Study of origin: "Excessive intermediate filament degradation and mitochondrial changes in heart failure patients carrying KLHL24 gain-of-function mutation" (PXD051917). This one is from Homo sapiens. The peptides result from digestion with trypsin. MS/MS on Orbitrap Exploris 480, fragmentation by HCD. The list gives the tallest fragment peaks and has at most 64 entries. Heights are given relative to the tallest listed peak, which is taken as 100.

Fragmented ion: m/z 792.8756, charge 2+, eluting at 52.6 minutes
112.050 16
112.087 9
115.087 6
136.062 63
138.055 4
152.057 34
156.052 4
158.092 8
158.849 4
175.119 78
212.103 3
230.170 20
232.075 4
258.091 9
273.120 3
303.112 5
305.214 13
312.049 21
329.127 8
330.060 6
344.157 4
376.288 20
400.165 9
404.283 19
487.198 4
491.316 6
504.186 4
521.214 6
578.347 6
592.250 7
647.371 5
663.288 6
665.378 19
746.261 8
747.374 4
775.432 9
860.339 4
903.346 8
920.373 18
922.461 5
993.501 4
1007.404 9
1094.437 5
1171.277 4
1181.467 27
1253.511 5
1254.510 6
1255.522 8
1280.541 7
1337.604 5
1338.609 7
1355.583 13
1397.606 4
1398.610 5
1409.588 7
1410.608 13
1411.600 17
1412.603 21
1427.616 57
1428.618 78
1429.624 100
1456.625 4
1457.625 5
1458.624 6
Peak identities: y1 = 175.119 | y4 = 521.214 | y5 = 592.250 | y6 = 663.288 | y8 = 920.373 | y9 = 1007.404 | y10 = 1094.437 | y11 = 1181.467 | b1 = 404.283 | b2 = 491.316 | b3 = 578.347 | b4 = 665.378 | b6 = 922.461 | b7 = 993.501 | y1-NH3 = 158.092 | y2-NH3 = 273.120 | y3-NH3 = 344.157 | y4-NH3 = 504.186 | y8-NH3 = 903.346 | b4-H2O = 647.371 | a1 = 376.288 | int C(+57.02)AA = 303.112 | int PC(+57.02)A = 329.127 | int PC(+57.02)AA = 400.165 | imm R-NH3 = 112.087 | intact tag = 305.214
Candidate: (+304.21)-VSSSPC(+57.02)AAC(+57.02)ADR, confident, 99%
PTMs: a TMTpro tag on the N-terminus, carbamidomethylation on C6 and carbamidomethylation on C9
Monoisotopic mass: 1583.7357 Da
Matched intensity: 34%
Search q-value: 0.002
Protein's organism: Homo sapiens
Neutral mass: 1583.737 Da
Order taken from the database: P5-C6, C9-D11